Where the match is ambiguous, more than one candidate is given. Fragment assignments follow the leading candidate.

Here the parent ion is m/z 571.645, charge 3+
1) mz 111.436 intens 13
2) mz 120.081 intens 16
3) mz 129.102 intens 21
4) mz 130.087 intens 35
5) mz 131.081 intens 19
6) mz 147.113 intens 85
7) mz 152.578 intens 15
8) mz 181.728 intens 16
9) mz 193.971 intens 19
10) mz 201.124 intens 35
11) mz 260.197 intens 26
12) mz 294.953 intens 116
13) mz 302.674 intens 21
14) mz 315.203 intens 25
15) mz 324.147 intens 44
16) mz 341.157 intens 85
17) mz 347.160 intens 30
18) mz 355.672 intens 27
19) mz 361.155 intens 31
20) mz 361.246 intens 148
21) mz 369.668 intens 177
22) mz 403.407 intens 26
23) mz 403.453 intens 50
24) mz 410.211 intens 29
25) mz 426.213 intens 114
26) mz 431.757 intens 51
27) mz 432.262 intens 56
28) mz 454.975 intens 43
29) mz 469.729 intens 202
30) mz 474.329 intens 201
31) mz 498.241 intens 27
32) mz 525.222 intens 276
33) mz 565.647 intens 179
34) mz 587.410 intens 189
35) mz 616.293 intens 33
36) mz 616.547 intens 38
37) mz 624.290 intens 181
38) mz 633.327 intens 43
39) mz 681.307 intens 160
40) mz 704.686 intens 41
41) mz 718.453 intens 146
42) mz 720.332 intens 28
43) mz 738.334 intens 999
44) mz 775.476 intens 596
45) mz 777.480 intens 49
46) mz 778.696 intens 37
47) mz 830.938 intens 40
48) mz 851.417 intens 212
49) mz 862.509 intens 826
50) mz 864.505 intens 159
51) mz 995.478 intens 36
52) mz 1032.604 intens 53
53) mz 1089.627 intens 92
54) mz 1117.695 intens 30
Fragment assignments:
147.113,y1
260.197,y2
361.246,y3
474.329,y4
587.410,y5
718.453,y6
775.476,y7
862.509,y8
431.757,y8^2
1032.604,y10
1089.627,y11
324.147,b2
525.222,b4
624.290,b5
681.307,b6
341.157,b6^2
738.334,b7
369.668,b7^2
851.417,b8
426.213,b8^2
469.729,b9^2
995.478,b10
498.241,b10^2
129.102,y1-H2O
130.087,y1-NH3
361.155,b7-NH3^2
565.647,p-H2O^3
201.124,LS internal
432.262,y8^2 13C
Suggested sequence: HWSNVGGLSGMILTLK
Certainty: 0.99
PTMs: none
Formula: C77H125N21O21S
Theoretical neutral mass: 1711.9080 Da
Explained intensity: 85%
From protein: Zinc phosphodiesterase ELAC protein 2 (ELAC2, Q9BQ52)
Residues: 114-129
Neutral mass: 1711.913 Da
Stretches of unproven order: H1-W2, S3-N4

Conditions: Biological source: Homo sapiens. The technique used to fragment the peptides was HCD.